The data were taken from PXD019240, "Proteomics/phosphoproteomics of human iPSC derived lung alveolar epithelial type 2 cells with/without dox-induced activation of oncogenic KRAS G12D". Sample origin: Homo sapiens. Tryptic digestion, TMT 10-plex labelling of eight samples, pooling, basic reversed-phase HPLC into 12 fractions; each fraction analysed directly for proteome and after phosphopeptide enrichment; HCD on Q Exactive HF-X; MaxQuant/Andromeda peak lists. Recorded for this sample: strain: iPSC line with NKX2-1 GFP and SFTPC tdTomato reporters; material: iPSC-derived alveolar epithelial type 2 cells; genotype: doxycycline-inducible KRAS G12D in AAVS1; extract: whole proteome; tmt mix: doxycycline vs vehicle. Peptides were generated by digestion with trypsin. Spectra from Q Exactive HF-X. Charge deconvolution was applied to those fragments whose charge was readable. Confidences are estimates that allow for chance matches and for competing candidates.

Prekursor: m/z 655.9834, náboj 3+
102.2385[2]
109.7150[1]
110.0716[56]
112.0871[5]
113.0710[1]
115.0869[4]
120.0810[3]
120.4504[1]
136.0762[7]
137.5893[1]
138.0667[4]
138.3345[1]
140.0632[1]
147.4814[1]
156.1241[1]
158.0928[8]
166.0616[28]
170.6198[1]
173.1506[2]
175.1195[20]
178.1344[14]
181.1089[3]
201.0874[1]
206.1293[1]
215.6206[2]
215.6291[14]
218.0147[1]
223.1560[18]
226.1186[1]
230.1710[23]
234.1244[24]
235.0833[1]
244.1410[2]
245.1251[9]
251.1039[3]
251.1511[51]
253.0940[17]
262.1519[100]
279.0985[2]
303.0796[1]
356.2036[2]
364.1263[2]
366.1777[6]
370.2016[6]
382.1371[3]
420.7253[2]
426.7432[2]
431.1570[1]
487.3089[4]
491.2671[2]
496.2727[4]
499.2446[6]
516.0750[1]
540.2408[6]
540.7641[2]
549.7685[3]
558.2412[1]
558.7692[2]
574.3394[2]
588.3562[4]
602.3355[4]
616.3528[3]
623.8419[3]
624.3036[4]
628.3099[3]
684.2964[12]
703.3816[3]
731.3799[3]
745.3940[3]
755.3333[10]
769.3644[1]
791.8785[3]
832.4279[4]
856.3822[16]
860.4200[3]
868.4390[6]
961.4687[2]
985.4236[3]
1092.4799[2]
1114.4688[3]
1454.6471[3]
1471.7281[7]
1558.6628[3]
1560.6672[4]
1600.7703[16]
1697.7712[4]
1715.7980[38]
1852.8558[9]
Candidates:
* LHDEK[TMT6plex]EETAGSYDSR | near certain, 99%
Modifications: a TMT 6/10/11-plex tag on K5
Molecular formula: C79[13C]4H129N22[15N]O32
Error: +0.3 ppm
Explained intensity: 70%
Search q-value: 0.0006
Source protein: Protein diaphanous homolog 1 (DIAPH1, O60610)
Observed mass: 1964.928 Da
Order taken from the database: G10-S11, Y12-D13
Peak labels:
175.12,y1
262.15,y2
540.24,y4
684.30,y6
755.33,y7
856.38,y8
985.42,y9
1114.47,y10
1471.73,y11
1600.77,y12
1715.80,y13
1852.86,y14
251.15,b2
366.18,b3
426.74,b5++
491.27,b6++
158.09,y1-NH3
244.14,y2-H2O
245.13,y2-NH3
791.88,y12-H2O++
223.16,a2
251.10,SY internal
253.09,HD internal
279.10,YD internal
364.13,HDE-H2O internal
382.14,HDE internal
487.31,EK[TMT6plex] internal
602.34,DEK[TMT6plex] internal
616.35,EK[TMT6plex]E internal
731.38,DEK[TMT6plex]E internal
745.39,EK[TMT6plex]EE internal
110.07,immonium H
112.09,immonium R-NH3
136.08,immonium Y
230.17,intact tag